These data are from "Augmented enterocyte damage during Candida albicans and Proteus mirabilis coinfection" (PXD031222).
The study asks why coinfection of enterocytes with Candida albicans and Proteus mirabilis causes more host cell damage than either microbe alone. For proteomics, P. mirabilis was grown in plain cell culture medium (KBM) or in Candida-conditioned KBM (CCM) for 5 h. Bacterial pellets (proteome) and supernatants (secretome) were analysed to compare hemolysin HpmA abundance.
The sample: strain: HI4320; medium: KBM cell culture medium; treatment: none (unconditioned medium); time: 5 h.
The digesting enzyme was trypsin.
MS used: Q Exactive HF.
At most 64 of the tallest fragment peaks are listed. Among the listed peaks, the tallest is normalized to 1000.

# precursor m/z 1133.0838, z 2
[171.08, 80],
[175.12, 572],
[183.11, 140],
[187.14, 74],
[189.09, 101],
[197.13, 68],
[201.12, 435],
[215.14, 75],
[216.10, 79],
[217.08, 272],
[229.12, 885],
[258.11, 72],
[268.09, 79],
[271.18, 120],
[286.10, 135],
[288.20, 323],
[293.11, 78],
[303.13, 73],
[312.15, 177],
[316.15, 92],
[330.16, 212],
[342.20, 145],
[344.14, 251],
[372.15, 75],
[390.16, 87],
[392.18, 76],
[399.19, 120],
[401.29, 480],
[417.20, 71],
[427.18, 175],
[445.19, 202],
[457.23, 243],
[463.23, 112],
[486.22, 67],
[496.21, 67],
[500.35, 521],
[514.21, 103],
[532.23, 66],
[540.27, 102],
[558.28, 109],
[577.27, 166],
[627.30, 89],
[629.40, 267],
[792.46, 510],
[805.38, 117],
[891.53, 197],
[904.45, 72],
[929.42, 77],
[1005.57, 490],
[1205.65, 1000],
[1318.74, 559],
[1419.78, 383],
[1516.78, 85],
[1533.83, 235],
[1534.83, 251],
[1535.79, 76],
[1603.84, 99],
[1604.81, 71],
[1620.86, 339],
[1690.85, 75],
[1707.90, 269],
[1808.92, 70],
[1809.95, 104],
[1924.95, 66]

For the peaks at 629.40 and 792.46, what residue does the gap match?
They sit 163.06 apart, and that matches tyrosine (Y) (residue mass 163.06).

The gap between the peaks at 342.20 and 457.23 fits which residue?
Gap: 115.03 | Match: aspartate (D) | Residue mass: 115.03

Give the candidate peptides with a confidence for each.
LDLDTSSNTLAENVYEVILR
ID confidence: 0.99
Runners-up: -

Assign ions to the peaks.
1205.65: y10
229.12: b2
175.12: y1
1318.74: y11
500.35: y4
792.46: y6
1005.57: y8
401.29: y3
201.12: a2
1419.78: y12
1620.86: y14
288.20: y2
217.08: DT internal
1707.90: y15
629.40: y5
1534.83: y13 isotope
344.14: DLD internal
457.23: b4
1533.83: y13
330.16: LDT internal
445.19: DLDT internal
891.53: y7
312.15: LDT-H2O internal
342.20: b3
271.18: y2-NH3
558.28: b5
540.27: b5-H2O
189.09: TS internal
1603.84: y14-NH3
627.30: b6-H2O
390.16: TSSN internal
1516.78: y13-NH3
171.08: TS-H2O internal
216.10: NT internal
293.11: YE internal
929.42: b9-H2O
392.18: VYE internal
215.14: TL internal
1690.85: y15-NH3
187.14: TL-CO internal
303.13: SNT internal
417.20: LDTS internal
197.13: TL-H2O internal

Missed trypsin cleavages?
No, none.

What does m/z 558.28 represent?
The ion b5 accounts for m/z 558.28: the first 5 residues (LDLDT), charge 1+.

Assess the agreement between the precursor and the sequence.
The theoretical value, m/z 1133.0841, yields a relative error of -0.2 ppm.

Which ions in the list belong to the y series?
y1, y2, y3, y4, y5, y6, y7, y8, y10, y11, y12, y13, y14 and y15.